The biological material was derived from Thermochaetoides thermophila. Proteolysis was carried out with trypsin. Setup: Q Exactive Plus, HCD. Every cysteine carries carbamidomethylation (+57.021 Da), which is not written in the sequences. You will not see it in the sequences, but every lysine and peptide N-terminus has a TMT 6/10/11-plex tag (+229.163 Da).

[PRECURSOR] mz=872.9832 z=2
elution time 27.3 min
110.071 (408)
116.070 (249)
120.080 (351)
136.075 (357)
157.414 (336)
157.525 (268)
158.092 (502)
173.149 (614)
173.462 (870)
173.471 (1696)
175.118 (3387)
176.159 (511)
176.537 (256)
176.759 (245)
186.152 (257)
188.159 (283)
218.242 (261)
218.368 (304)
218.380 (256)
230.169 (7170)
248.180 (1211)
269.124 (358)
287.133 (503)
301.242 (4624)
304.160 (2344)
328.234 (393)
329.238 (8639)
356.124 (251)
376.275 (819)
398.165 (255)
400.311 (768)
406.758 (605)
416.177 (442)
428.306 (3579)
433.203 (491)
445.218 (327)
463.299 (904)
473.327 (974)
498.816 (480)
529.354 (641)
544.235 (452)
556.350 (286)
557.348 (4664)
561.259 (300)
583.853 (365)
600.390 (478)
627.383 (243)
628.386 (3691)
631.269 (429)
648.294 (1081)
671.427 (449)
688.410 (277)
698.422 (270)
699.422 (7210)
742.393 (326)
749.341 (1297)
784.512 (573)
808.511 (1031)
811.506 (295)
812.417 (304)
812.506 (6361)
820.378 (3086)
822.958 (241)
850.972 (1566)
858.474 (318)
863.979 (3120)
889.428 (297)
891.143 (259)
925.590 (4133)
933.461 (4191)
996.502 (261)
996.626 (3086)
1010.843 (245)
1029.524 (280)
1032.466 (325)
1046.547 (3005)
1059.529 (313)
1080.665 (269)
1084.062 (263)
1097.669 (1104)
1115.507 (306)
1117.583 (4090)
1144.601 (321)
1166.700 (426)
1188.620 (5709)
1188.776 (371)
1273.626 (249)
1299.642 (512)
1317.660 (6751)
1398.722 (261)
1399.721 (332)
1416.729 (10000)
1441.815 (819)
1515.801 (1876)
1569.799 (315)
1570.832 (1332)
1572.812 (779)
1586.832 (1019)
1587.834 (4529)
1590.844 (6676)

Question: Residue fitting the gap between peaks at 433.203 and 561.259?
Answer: The peaks are 128.056 apart, matching glutamine (Q) with residue mass 128.059.

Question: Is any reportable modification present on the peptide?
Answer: Nope.

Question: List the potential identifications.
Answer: {"VVEAAILATSQEER": 0.99}

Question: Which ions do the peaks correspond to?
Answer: 1416.729 is y13, 329.238 is b1, 699.422 is b5, 230.169 is cleaved tag, 1317.660 is y12, 812.506 is b6, 1188.620 is y11, 557.348 is b3, 301.242 is a1, 933.461 is y8, 925.590 is b7, 1117.583 is y10, 628.386 is b4, 428.306 is b2, 175.118 is y1, 863.979 is prec-H2O++, 820.378 is y7, 996.626 is b8, 1046.547 is y9, 304.160 is y2, 749.341 is y6, 1097.669 is b9, 648.294 is y5, 1441.815 is b12, 400.311 is a2, 529.354 is a3, 784.512 is a6, 1299.642 is y12-H2O, 287.133 is y2-NH3, 158.092 is y1-NH3, 433.203 is y3, 600.390 is a4, 544.235 is y4-NH3, 671.427 is a5, 416.177 is y3-NH3, 631.269 is y5-NH3, 1166.700 is b10-H2O, 1399.721 is y13-H2O M+1, 561.259 is y4, 1029.524 is y9-NH3, 1398.722 is y13-H2O

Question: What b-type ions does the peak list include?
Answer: b1, b2, b3, b4, b5, b6, b7, b8, b9 and b12.

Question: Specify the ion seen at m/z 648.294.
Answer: m/z 648.294 is identified as y5, representing the last 5 residues (SQEER), charge 1+.

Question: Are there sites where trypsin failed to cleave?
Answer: Zero.

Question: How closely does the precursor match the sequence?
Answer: The theoretical m/z is 872.9858, which gives an error of -2.9 ppm.